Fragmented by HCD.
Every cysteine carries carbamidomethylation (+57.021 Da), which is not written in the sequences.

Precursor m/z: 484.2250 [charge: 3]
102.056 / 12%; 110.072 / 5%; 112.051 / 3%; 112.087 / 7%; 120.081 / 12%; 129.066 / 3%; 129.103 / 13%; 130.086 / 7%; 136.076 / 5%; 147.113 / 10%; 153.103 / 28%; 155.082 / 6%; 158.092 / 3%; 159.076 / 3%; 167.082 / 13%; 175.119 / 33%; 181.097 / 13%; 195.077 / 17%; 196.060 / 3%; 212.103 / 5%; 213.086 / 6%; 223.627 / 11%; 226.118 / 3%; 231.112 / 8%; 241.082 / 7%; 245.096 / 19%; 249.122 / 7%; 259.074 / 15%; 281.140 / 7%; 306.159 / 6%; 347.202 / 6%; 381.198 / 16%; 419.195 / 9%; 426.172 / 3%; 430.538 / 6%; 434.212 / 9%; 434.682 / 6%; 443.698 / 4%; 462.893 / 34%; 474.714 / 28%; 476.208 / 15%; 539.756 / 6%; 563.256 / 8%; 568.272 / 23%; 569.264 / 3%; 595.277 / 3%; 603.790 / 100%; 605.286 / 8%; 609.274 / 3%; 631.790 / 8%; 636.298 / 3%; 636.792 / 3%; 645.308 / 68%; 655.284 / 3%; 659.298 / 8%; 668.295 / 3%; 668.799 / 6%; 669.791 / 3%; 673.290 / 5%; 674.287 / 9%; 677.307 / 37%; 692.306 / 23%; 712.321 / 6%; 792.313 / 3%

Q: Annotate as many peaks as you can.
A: 175.119 y1; 347.202 y3; 605.286 y5; 381.198 y6^2; 539.756 y9^2; 568.272 y10^2; 603.790 y11^2; 677.307 y12^2; 245.096 b2; 158.092 y1-NH3; 595.277 y11-NH3^2; 645.308 y12-CH4SO^2; 668.295 y12-H2O^2; 668.799 y12-NH3^2; 181.097 b2-CH4SO; 462.893 precursor-CH4SO^3; 102.056 imm. E; 112.087 imm. R-NH3

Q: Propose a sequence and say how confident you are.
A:
1) PM[Oxidation]AGTTDREEATR (prob. 0.99)

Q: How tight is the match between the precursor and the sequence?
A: With a calculated m/z of 484.2245, the error comes to +0.9 ppm.